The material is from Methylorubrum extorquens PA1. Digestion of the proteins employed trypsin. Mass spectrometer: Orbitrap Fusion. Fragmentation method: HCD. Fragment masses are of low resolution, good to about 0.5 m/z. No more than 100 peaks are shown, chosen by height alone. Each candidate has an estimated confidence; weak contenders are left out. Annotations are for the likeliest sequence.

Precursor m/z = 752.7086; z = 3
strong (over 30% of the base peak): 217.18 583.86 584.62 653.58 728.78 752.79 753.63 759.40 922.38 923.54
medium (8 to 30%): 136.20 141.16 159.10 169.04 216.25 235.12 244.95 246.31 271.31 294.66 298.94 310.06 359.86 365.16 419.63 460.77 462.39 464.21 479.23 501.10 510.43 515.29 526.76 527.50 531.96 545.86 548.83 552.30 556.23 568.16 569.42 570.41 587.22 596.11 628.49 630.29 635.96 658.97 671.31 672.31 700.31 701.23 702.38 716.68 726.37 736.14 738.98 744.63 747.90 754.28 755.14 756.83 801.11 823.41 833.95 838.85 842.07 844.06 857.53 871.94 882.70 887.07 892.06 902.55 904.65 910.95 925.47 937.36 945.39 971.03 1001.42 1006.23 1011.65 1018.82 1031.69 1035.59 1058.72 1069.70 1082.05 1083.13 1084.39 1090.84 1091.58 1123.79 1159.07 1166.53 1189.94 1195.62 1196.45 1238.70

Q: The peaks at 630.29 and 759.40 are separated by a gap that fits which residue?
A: It works out to 129.11, which fits glutamate (E) (residue mass 129.04).

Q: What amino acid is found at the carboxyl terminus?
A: R, that is, arginine.

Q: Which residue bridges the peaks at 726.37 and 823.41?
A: The spacing comes out at 97.04. That corresponds to proline (P), residue mass 97.05.

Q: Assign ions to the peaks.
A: 515.29 [y4] | 630.29 [y5 +D] | 759.40 [y6 +E] | 922.38 [y7 +Y] | 1166.53 [y9 +PF] | 583.86 [y9^2] | 556.23 [b5] | 726.37 [b7 +LG] | 823.41 [b8 +P] | 510.43 [b10^2 +VP] | 545.86 [b11^2 +A] | 235.12 [a2] | 136.20 [immonium Y] | 923.54 [y7 13C]

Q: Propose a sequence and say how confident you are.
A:
- VYGVHLGPVPAPFYEDENPR 0.99